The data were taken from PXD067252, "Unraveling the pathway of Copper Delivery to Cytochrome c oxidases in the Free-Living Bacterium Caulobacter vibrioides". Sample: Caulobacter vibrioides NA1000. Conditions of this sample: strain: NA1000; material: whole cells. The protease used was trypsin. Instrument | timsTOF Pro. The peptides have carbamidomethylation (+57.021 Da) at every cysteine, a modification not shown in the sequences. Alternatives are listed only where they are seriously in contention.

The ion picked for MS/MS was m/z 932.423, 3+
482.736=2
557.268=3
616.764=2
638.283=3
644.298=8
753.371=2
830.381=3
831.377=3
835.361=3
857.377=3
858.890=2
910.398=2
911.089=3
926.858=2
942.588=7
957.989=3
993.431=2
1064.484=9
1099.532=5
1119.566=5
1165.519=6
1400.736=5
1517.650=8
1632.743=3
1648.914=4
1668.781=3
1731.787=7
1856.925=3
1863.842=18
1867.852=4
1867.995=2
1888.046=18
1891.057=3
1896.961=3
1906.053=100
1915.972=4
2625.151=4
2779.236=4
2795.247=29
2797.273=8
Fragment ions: b9^2 at 482.736, y5 at 557.268, y6 at 644.298, b7 at 753.371, y7 at 830.381, y7 M+1 at 831.377, b16-H2O^2 at 857.377, prec-CH4SO^3 at 911.089, y8 at 993.431, y9 at 1064.484, y10 at 1165.519, b14 at 1517.650, b16 at 1731.787, y23 at 2625.151, prec at 2795.247
Interpretation: IGPGQHYNPYM(+15.99)AGDLTAYWSGSHEK
Match probability: 90%
Other possibilities: none
Formula: C125H175N33O39S
Calculated mass: 2794.2446 Da
Matched intensity: 30%
Measured neutral mass: 2794.247 Da